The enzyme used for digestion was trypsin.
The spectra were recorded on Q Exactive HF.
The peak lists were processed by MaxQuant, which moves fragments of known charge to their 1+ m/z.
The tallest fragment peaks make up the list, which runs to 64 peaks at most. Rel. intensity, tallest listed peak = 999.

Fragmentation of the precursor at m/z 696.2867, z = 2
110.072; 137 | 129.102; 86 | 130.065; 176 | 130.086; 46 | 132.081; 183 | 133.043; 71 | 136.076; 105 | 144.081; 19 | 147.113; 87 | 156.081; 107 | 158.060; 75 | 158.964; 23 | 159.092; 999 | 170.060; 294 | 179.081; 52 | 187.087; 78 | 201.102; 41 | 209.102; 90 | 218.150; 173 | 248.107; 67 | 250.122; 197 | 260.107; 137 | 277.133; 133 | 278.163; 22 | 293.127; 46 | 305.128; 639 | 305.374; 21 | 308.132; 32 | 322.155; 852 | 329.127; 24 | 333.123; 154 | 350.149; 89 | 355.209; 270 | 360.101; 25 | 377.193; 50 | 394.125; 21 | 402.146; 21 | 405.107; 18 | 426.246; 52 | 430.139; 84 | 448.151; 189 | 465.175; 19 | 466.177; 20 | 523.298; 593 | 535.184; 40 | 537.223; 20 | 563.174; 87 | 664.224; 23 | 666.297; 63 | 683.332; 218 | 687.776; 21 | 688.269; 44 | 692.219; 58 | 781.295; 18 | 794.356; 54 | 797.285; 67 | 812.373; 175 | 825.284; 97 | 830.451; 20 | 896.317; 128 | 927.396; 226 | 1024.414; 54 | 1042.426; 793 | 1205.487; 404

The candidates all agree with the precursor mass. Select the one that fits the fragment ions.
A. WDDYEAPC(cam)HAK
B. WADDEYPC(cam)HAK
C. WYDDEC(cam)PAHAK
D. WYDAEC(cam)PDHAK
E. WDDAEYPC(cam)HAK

Option C, WYDDEC(cam)PAHAK. The b and y ions that match come to 6 for A, 4 for B, 12 for C, 9 for D and 4 for E.

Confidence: very strong
Fragment assignments:
immonium H	110.07
y1-H2O	129.10
y1-NH3	130.09
immonium C(cam)	133.04
immonium Y	136.08
y1	147.11
immonium W	159.09
int(AH)	209.10
y2	218.15
a2	322.16
int(C(cam)PA)	329.13
b2	350.15
y3	355.21
int(DDE)	360.10
int(PAHA)	377.19
int(YDD)	394.13
int(DEC(cam))	405.11
y4	426.25
b3	465.18
y5	523.30
y6-NH3	666.30
y6	683.33
prec-NH3++	687.78
y7-H2O	794.36
y7	812.37
y8	927.40
y9-H2O	1024.41
y9	1042.43
y10	1205.49